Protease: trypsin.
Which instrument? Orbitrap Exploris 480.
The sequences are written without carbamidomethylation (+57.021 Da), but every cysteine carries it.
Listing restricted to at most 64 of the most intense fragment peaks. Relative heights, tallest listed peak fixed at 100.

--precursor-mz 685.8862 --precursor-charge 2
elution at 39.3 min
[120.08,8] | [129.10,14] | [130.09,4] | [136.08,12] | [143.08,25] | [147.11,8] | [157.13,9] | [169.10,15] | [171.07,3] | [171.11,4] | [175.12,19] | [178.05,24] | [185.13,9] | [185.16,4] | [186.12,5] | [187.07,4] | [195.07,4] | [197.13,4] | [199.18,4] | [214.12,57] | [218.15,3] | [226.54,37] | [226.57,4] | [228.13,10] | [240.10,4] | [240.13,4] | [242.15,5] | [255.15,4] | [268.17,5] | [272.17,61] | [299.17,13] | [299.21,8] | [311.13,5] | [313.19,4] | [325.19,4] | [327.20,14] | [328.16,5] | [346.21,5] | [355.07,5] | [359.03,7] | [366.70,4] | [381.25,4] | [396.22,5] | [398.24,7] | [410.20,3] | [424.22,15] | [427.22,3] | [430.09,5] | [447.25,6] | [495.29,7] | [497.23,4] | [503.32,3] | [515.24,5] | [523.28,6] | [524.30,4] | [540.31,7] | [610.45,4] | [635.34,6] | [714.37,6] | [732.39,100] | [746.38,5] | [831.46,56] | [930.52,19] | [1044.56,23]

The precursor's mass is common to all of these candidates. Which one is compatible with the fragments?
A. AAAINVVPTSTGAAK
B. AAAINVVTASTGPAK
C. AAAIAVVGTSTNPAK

A (AAAINVVPTSTGAAK).

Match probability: 99%
Peaks accounted for:
m/z 732.39: y8
m/z 214.12: b3
m/z 831.46: y9
m/z 143.08: b2
m/z 1044.56: y11
m/z 930.52: y10
m/z 424.22: b5-NH3
m/z 327.20: b4
m/z 129.10: y1-H2O
m/z 299.17: internal-AIN
m/z 228.13: internal-IN
m/z 157.13: internal-AI-CO
m/z 185.13: internal-AI
m/z 299.21: a4
m/z 147.11: y1
m/z 540.31: b6
m/z 398.24: internal-AINV
m/z 523.28: b6-NH3
m/z 714.37: y8-H2O
m/z 635.34: y7
m/z 447.25: y5
m/z 515.24: internal-PTSTGA
m/z 346.21: y4
m/z 186.12: a3
m/z 197.13: internal-VP
m/z 313.19: internal-NVV
m/z 130.09: y1-NH3
m/z 366.70: y8^2+
m/z 218.15: y2